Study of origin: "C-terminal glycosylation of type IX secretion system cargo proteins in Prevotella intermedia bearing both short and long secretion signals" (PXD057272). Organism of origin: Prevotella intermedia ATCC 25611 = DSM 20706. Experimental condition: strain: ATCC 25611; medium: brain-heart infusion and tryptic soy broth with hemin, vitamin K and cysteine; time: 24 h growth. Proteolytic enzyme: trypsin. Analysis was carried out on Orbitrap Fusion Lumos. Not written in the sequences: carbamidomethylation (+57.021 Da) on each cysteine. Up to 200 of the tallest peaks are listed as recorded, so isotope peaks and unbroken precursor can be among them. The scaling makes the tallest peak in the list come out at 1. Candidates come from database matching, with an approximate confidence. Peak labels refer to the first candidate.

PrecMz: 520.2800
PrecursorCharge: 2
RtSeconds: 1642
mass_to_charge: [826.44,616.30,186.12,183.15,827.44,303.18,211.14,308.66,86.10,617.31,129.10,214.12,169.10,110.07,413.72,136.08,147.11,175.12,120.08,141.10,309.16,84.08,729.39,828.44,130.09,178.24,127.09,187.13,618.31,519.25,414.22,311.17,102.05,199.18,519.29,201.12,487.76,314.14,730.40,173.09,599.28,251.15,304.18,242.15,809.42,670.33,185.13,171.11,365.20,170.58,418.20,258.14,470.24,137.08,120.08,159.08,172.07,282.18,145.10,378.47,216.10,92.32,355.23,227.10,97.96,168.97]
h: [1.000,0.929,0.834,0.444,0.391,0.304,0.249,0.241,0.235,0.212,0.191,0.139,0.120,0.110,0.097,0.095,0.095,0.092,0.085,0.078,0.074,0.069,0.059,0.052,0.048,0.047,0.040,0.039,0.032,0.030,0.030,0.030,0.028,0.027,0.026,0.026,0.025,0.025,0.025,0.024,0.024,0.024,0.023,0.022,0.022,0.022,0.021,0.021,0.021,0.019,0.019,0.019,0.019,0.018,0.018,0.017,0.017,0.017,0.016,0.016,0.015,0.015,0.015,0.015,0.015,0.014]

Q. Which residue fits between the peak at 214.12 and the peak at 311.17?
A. The step is 97.05; proline (P) has residue mass 97.05 and matches it.

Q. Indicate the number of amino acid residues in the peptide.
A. Peptide length = 9 residues.

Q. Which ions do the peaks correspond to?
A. 175.12 y1, 303.18 y2, 418.20 y3, 616.30 y5, 308.66 y5 2+, 729.39 y6, 365.20 y6 2+, 826.44 y7, 413.72 y7 2+, 214.12 b2, 311.17 b3, 599.28 y5-NH3, 809.42 y7-NH3, 186.12 a2, 183.15 int(PL-CO), 211.14 int(PL), 314.14 int(PTD), 86.10 Imm-L/I, 187.13 a2 M+1, 304.18 y2 M+1, 309.16 y5 2+ M+1, 414.22 y7 2+ M+1, 617.31 y5 M+1, 618.31 y5 M+2, 730.40 y6 M+1, 827.44 y7 M+1, 828.44 y7 M+2

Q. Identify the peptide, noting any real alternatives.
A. NVPLPTDQR
Reliability: firm, 99%

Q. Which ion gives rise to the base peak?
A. m/z: 826.44 | Ion: y7 | Description: the last 7 residues (PLPTDQR), charge 1+

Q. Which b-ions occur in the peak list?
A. b2 and b3.

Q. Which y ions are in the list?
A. y1, y2, y3, y5, y6 and y7.

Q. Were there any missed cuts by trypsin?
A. No, none.